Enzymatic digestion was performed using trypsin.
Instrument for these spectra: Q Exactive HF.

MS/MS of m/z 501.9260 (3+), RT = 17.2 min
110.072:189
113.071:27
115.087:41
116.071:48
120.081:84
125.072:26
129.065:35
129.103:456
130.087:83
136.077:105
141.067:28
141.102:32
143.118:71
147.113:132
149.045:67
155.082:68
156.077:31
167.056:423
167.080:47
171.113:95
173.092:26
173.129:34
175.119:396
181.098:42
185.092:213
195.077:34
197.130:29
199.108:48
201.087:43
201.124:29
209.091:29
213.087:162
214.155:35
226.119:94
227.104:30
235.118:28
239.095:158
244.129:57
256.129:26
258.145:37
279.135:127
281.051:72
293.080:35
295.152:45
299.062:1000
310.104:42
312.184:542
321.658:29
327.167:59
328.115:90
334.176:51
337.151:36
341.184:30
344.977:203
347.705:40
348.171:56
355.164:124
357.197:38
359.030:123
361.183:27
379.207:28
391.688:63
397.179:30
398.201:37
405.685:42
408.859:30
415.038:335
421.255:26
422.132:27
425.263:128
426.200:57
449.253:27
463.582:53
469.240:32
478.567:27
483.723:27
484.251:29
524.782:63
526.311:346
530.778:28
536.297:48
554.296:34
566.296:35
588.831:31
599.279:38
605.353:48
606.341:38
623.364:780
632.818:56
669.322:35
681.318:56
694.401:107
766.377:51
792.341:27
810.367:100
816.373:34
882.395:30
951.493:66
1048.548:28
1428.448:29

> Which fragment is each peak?
* 175.119 = y1
* 425.263 = y3
* 526.311 = y4
* 623.364 = y5
* 312.184 = y5^2
* 694.401 = y6
* 347.705 = y6^2
* 1048.548 = y10
* 524.782 = y10^2
* 588.831 = y11^2
* 463.582 = y13^3
* 213.087 = b2
* 328.115 = b3
* 681.318 = b7
* 810.367 = b8
* 405.685 = b8^2
* 295.152 = y2-NH3
* 605.353 = y5-H2O
* 606.341 = y5-NH3
* 195.077 = b2-H2O
* 310.104 = b3-H2O
* 185.092 = a2
* 226.119 = PGA internal
* 341.184 = PDK internal
* 355.164 = PGAE internal
* 398.201 = DKPG internal
* 426.200 = PGAEA internal
* 449.253 = PTIH internal
* 566.296 = PDKPGA internal
* 110.072 = imm. H

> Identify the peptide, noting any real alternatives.
  DPDKPGAEAPTIHR (99%)